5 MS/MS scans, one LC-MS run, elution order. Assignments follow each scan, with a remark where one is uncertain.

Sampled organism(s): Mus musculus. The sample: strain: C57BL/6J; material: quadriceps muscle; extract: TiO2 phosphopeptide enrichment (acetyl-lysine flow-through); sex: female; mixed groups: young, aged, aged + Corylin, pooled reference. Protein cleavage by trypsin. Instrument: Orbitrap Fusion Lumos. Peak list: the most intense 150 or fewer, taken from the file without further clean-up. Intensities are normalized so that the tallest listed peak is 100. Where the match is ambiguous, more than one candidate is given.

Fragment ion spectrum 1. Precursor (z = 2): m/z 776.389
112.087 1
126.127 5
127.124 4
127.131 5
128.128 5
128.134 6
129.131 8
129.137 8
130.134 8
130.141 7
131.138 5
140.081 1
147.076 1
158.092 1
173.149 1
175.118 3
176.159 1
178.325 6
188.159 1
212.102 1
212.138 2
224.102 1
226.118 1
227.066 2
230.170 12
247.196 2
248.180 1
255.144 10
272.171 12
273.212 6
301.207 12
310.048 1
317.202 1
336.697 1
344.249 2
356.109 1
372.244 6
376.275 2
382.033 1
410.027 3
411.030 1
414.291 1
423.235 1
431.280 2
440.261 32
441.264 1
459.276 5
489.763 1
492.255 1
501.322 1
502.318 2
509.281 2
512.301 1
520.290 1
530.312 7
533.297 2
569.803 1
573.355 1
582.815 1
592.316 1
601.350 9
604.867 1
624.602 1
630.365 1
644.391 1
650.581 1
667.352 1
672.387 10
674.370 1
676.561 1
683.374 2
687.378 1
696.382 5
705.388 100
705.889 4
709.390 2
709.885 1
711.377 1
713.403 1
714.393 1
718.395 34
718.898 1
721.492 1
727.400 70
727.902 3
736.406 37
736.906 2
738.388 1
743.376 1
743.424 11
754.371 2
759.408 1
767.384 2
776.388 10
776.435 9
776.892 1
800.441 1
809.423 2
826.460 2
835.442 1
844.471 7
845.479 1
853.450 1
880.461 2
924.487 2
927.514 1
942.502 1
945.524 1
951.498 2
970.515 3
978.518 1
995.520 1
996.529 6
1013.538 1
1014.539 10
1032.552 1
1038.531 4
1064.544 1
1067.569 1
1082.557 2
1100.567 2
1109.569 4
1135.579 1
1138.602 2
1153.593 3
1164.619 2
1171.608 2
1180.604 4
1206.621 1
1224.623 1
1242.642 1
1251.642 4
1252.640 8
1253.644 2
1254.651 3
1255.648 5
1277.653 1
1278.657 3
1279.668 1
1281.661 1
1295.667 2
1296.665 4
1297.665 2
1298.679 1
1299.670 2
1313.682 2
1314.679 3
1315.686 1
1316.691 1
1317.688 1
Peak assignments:
175.118  y1 +R
272.171  y2 +P
440.261  y4 +PA
301.207  b1 +(tmt)-A
372.244  b2 +A
459.276  b3 +S
530.312  b4 +A
601.350  b5 +A
672.387  b6 +A
743.424  b7 +A
844.471  b8 +T
945.524  b9 +T
158.092  y1-NH3
255.144  y2-NH3
423.235  y4-NH3
509.281  y5-H3PO4
711.377  y7-H3PO4
853.450  y9-H3PO4
924.487  y10-H3PO4
995.520  y11-H3PO4
1082.557  y12-H3PO4
1153.593  y13-H3PO4
512.301  b4-H2O
826.460  b8-H2O
927.514  b9-H2O
1014.539  b10-H3PO4
273.212  a1
344.249  a2
431.280  a3
502.318  a4
573.355  a5
644.391  a6
727.400  prec-H3PO4 2+
767.384  prec-H2O 2+
776.388  prec 2+
112.087  imm(R-NH3)
230.170  intact tag
126.127  reporter
127.124  reporter
127.131  reporter
128.128  reporter
128.134  reporter
129.131  reporter
129.137  reporter
130.134  reporter
130.141  reporter
131.138  reporter
441.264  y4 isotope
727.902  prec-H3PO4 2+ isotope
776.892  prec 2+ isotope
845.479  b8 isotope
Leading candidate: (tmt)-AASAAAATTS(ph)PAPR
How sure: 0.50
Runners-up: (tmt)-AASAAAATT(ph)SPAPR, probability 0.45; (tmt)-AASAAAAT(ph)TSPAPR, probability 0.05
The site of the modification is ambiguous.
Neutral mass: 1550.763 Da

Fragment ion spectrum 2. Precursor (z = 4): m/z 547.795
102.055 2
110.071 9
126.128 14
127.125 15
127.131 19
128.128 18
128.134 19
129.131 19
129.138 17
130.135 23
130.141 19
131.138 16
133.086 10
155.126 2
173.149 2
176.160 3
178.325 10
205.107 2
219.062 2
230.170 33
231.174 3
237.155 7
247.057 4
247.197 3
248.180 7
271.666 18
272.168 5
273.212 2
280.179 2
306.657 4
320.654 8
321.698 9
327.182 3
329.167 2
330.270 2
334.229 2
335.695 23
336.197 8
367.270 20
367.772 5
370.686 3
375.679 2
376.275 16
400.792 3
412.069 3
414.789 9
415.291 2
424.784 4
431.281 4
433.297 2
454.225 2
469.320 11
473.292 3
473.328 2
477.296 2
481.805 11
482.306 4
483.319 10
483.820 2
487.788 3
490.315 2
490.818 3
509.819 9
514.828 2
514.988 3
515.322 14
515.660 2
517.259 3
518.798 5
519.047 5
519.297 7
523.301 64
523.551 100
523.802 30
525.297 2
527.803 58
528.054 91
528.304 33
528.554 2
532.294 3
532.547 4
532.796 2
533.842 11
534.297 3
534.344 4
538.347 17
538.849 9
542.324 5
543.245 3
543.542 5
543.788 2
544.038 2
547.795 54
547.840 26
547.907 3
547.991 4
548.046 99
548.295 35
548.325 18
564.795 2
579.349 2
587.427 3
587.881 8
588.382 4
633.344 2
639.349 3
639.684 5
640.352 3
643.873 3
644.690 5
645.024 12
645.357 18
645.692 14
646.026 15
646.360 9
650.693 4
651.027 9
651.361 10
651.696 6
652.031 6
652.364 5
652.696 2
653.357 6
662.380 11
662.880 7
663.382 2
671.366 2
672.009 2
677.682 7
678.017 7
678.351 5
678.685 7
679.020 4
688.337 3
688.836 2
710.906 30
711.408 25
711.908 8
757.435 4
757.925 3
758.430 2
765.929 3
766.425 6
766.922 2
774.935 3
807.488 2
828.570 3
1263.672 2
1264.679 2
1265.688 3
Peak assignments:
376.275  y1 +K(tmt)
367.270  y2 2+ +K(tmt)
424.784  y3 2+ +D
481.805  y4 2+ +N
538.347  y5 2+ +L
587.881  y6 2+ +V
662.380  y7 2+ +C(mmts)
710.906  y8 2+ +P
774.935  y9 2+ +Q
237.155  b2 2+ +(tmt)-SR
320.654  b3 2+ +S(ph)
473.292  y4-NH3 2+
765.929  y9-H2O 2+
766.425  y9-NH3 2+
542.324  b3-H3PO4
271.666  b3-H3PO4 2+
335.695  b4-H3PO4 2+
375.679  b4-H2O 2+
564.795  b8-H3PO4 2+
523.301  prec-H3PO4 4+
543.542  prec-NH3 4+
547.795  prec 4+
230.170  intact tag
126.128  reporter
127.125  reporter
127.131  reporter
128.128  reporter
128.134  reporter
129.131  reporter
129.138  reporter
130.135  reporter
130.141  reporter
131.138  reporter
231.174  intact tag isotope
272.168  b3-H3PO4 2+ isotope
336.197  b4-H3PO4 2+ isotope
367.772  y2 2+ isotope
482.306  y4 2+ isotope
523.551  prec-H3PO4 4+ isotope
523.802  prec-H3PO4 4+ 2nd isotope
538.849  y5 2+ isotope
543.788  prec-NH3 4+ isotope
544.038  prec-NH3 4+ 2nd isotope
588.382  y6 2+ isotope
662.880  y7 2+ isotope
663.382  y7 2+ 2nd isotope
711.408  y8 2+ isotope
711.908  y8 2+ 2nd isotope
766.922  y9-NH3 2+ isotope
Leading candidate: (tmt)-SRS(ph)QPC(mmts)VLNDK(tmt)K(tmt)
How sure: 0.95
Modified residues: a TMT 6/10/11-plex tag on the N-terminus, phosphorylation on S3, methylthio (MMTS) blocking on C6, a TMT 6/10/11-plex tag on K11 and a TMT 6/10/11-plex tag on K12; Monoisotopic mass: 2187.1514 Da; Neutral mass: 2187.151 Da

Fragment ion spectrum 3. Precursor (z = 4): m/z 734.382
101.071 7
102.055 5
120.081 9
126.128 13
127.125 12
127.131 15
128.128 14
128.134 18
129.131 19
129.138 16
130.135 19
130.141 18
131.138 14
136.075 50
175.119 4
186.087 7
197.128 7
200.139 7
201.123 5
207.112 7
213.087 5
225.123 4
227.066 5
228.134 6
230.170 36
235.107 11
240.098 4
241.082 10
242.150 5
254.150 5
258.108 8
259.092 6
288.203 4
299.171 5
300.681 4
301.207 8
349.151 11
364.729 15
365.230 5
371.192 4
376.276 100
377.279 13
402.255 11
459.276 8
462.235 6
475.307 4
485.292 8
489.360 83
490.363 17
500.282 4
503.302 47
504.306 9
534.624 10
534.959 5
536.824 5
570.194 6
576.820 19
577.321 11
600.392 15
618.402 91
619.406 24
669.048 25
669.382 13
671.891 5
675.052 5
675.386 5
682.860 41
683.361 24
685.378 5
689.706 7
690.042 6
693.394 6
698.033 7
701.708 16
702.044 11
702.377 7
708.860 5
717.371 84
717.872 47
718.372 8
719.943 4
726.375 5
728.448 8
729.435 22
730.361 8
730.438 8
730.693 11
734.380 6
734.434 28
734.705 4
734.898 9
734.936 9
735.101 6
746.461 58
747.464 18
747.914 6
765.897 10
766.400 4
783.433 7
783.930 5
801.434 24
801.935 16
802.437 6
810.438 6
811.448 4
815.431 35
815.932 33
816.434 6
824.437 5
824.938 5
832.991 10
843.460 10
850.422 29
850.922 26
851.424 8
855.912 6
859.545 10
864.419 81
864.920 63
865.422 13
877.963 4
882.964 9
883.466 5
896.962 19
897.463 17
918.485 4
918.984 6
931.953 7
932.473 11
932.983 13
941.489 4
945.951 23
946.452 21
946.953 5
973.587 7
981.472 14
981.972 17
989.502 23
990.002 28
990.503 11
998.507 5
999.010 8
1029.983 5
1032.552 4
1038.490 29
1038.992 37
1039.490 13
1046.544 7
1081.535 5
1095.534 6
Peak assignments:
376.276  y1 +K(tmt)
489.360  y2 +L
618.402  y3 +E
746.461  y4 +Q
859.545  y5 +L
973.587  y6 +N
998.507  y15 2+
301.207  b1 +(tmt)-A
402.255  b2 +T
503.302  b3 +T
576.820  b9 2+
682.860  b11 2+ +PD
864.419  b14 2+ +S(ph)PV
945.951  b15 2+ +Y
981.472  b16 2+ +A
1038.490  b17 2+ +N
600.392  y3-H2O
728.448  y4-H2O
729.435  y4-NH3
364.729  y4-H2O 2+
485.292  b3-H2O
717.371  b12-H3PO4 2+
765.897  b13-H3PO4 2+
815.431  b14-H3PO4 2+
855.912  b14-NH3 2+
896.962  b15-H3PO4 2+
932.473  b16-H3PO4 2+
989.502  b17-H3PO4 2+
1029.983  b17-NH3 2+
475.307  a3
734.380  prec 4+
186.087  int(QG)
197.128  int(PV)
200.139  int(NL-CO)
207.112  int(YA-CO)
213.087  int(PD)
228.134  int(NL)
235.107  int(YA)
240.098  int(QE-H2O)
242.150  int(LQ)
258.108  int(QE)
299.171  int(ANL)
349.151  int(YAN)
371.192  int(LQE)
462.235  int(YANL)
101.071  imm(Q)
102.055  imm(E)
136.075  imm(Y)
230.170  intact tag
126.128  reporter
127.125  reporter
127.131  reporter
128.128  reporter
128.134  reporter
129.131  reporter
129.138  reporter
130.135  reporter
130.141  reporter
131.138  reporter
365.230  y4-H2O 2+ isotope
377.279  y1 isotope
490.363  y2 isotope
504.306  b3 isotope
577.321  b9 2+ isotope
619.406  y3 isotope
683.361  b11 2+ isotope
717.872  b12-H3PO4 2+ isotope
718.372  b12-H3PO4 2+ 2nd isotope
730.438  y4-NH3 isotope
747.464  y4 isotope
766.400  b13-H3PO4 2+ isotope
815.932  b14-H3PO4 2+ isotope
816.434  b14-H3PO4 2+ 2nd isotope
864.920  b14 2+ isotope
865.422  b14 2+ 2nd isotope
897.463  b15-H3PO4 2+ isotope
932.983  b16-H3PO4 2+ isotope
946.452  b15 2+ isotope
946.953  b15 2+ 2nd isotope
981.972  b16 2+ isotope
990.002  b17-H3PO4 2+ isotope
990.503  b17-H3PO4 2+ 2nd isotope
999.010  y15 2+ isotope
1038.992  b17 2+ isotope
1039.490  b17 2+ 2nd isotope
Leading candidate: (tmt)-ATTPPNQGRPDS(ph)PVYANLQELK(tmt)
How sure: 0.99
Modified residues: a TMT 6/10/11-plex tag on the N-terminus, phosphorylation on S12 and a TMT 6/10/11-plex tag on K22; Monoisotopic mass: 2933.5054 Da; Neutral mass: 2933.499 Da

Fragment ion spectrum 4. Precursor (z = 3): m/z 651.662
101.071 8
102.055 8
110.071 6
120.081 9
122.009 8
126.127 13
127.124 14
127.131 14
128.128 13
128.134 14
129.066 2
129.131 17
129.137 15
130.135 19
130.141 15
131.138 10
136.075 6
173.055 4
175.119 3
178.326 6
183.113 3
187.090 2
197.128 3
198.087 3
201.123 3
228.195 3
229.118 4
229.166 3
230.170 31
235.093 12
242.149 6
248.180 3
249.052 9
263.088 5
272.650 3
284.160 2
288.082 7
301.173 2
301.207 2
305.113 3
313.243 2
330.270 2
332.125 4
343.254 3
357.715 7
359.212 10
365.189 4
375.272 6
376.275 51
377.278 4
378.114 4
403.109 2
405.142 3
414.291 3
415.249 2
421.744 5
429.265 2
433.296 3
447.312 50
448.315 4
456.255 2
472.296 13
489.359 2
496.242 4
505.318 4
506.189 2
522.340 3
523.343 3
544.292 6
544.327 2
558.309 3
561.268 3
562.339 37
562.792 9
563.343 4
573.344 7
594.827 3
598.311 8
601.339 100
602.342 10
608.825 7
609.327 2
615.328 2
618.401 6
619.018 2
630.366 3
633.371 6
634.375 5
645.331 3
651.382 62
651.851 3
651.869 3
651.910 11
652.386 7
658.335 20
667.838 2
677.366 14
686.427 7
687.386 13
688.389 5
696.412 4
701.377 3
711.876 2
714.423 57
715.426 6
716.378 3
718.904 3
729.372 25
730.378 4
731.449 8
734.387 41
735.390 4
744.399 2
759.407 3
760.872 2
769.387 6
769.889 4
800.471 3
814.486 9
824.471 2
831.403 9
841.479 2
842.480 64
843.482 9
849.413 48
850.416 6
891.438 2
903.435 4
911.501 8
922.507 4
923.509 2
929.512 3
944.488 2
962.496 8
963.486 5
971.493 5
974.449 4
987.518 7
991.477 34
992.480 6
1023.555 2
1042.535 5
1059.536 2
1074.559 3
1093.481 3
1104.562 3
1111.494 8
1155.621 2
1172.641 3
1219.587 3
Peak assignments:
376.275  y1 +K(tmt)
447.312  y2 +A
562.339  y3 +D
677.366  y4 +D
734.387  y5 +G
849.413  y6 +D
962.496  y7 +L
1111.494  y8 +C(mmts)
359.212  b1 +(tmt)-E
472.296  b2 +L
601.339  b3 +E
714.423  b4 +L
842.480  b5 +Q
991.477  b6 +C(mmts)
1104.562  b7 +L
1219.587  b8 +D
544.327  y3-H2O
716.378  y5-H2O
831.403  y6-H2O
944.488  y7-H2O
1093.481  y8-H2O
696.412  b4-H2O
824.471  b5-H2O
974.449  b6-NH3
573.344  a3
686.427  a4
814.486  a5
963.486  a6
173.055  int(DG)
201.123  int(LD-CO)
229.118  int(LD)
235.093  int(C(mmts)L-CO)
242.149  int(LQ)
263.088  int(C(mmts)L)
288.082  int(DGD)
378.114  int(C(mmts)LD)
403.109  int(DGDD)
101.071  imm(Q)
102.055  imm(E)
230.170  intact tag
126.127  reporter
127.124  reporter
127.131  reporter
128.128  reporter
128.134  reporter
129.131  reporter
129.137  reporter
130.135  reporter
130.141  reporter
131.138  reporter
377.278  y1 isotope
448.315  y2 isotope
563.343  y3 isotope
602.342  b3 isotope
715.426  b4 isotope
735.390  y5 isotope
843.482  b5 isotope
850.416  y6 isotope
992.480  b6 isotope
Leading candidate: (tmt)-ELELQC(mmts)LDGDDAK(tmt)
How sure: 0.99
Modified residues: a TMT 6/10/11-plex tag on the N-terminus, methylthio (MMTS) blocking on C6 and a TMT 6/10/11-plex tag on K13; Monoisotopic mass: 1951.9637 Da; Neutral mass: 1951.964 Da

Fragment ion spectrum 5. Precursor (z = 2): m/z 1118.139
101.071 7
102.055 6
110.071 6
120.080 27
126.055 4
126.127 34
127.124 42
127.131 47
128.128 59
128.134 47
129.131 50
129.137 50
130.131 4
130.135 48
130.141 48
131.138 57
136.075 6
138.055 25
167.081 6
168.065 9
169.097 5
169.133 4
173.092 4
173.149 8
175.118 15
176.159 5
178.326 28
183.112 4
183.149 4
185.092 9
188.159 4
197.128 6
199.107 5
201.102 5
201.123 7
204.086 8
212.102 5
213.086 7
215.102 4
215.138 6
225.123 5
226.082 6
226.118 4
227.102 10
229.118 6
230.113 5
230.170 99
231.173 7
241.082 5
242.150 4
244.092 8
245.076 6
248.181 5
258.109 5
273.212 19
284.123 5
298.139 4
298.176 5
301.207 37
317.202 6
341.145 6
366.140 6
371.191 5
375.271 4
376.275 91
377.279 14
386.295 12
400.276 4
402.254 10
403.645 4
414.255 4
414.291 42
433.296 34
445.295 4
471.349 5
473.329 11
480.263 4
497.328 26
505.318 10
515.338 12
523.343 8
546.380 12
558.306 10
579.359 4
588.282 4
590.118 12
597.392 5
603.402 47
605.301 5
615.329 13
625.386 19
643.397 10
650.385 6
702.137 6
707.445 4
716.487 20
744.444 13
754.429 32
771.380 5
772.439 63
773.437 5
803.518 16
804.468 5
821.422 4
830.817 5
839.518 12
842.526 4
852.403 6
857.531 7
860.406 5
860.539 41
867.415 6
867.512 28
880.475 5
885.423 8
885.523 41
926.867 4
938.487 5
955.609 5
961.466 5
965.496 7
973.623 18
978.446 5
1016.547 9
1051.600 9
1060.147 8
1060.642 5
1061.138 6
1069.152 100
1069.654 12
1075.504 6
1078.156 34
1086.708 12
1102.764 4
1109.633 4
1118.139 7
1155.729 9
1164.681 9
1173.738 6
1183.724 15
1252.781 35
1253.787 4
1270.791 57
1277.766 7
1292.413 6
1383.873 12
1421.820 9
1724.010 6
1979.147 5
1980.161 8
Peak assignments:
376.275  y1 +K(tmt)
433.296  y2 +G
546.380  y3 +L
603.402  y4 +G
716.487  y5 +I
803.518  y6 +S
860.539  y7 +G
973.623  y8 +L
1086.708  y9 +L
301.207  b1 +(tmt)-A
414.291  b2 +I
515.338  b3 +T
643.397  b4 +Q
772.439  b5 +E
885.523  b6 +L
842.526  y7-H2O
955.609  y8-H2O
1155.729  y10-H3PO4
1252.781  y11-H3PO4
1724.010  y15-H3PO4
497.328  b3-H2O
625.386  b4-H2O
754.429  b5-H2O
867.512  b6-H2O
1051.600  b8-H3PO4
1164.681  b9-H3PO4
1277.766  b10-H3PO4
1421.820  b12-H3PO4
273.212  a1
386.295  a2
744.444  a5
857.531  a6
1069.152  prec-H3PO4 2+
1109.633  prec-NH3 2+
1118.139  prec 2+
183.112  int(SI-H2O)
197.128  int(IT-H2O)
201.123  int(SI)
212.102  int(TQ-H2O)
215.138  int(IT)
230.113  int(TQ)
258.109  int(QE)
371.191  int(QEL)
101.071  imm(Q)
102.055  imm(E)
230.170  intact tag
126.127  reporter
127.124  reporter
127.131  reporter
128.128  reporter
128.134  reporter
129.131  reporter
129.137  reporter
130.131  reporter
130.135  reporter
130.141  reporter
131.138  reporter
231.173  intact tag isotope
377.279  y1 isotope
773.437  b5 isotope
1069.654  prec-H3PO4 2+ isotope
1253.787  y11-H3PO4 isotope
Leading candidate: (tmt)-AITQELPS(ph)LLGSIGLGK(tmt)
How sure: 0.98
Modified residues: a TMT 6/10/11-plex tag on the N-terminus, phosphorylation on S8 and a TMT 6/10/11-plex tag on K17; Monoisotopic mass: 2234.2693 Da; Neutral mass: 2234.263 Da